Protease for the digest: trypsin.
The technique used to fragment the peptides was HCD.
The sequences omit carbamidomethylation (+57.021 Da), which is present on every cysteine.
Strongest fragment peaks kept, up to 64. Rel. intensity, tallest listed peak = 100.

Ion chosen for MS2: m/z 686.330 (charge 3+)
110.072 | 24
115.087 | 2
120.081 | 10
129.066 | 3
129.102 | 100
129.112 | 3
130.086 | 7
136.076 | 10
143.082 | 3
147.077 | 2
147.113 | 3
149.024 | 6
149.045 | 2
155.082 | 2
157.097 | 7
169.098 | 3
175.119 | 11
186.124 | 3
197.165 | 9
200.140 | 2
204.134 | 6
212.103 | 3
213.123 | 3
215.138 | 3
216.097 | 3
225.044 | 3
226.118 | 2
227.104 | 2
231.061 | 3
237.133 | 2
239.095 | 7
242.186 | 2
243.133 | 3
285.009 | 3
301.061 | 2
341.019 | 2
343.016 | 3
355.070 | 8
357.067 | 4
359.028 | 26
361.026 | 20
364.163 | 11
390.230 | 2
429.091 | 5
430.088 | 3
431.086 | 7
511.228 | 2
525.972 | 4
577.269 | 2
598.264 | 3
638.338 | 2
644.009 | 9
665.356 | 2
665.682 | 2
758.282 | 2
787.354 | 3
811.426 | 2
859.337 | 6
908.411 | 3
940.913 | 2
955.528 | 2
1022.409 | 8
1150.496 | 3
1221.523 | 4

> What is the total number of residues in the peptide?
Number of residues: 17.

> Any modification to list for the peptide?
No, nothing to report.

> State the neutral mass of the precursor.
2055.968 Da = 3 × (m/z − 1.00728).

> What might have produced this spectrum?
KIEISQHAKYTCSFCGK
Probability: 90%

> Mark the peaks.
129.102 is y1-H2O, 110.072 is immonium H, 364.163 is y3, 136.076 is immonium Y, 120.081 is immonium F, 1022.409 is y8, 130.086 is y1-NH3, 859.337 is y7, 204.134 is y2, 1221.523 is y10, 598.264 is y5, 147.113 is y1, 186.124 is y2-H2O, 908.411 is y15²⁺, 1150.496 is y9, 787.354 is y13²⁺, 758.282 is y6, 511.228 is y4, 242.186 is b2

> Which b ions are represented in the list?
b2.

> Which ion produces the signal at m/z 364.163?
m/z 364.163 represents y3, namely the last 3 residues (CGK), charge 1+.

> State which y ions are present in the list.
y1, y2, y3, y4, y5, y6, y7, y8, y9, y10, y13 and y15.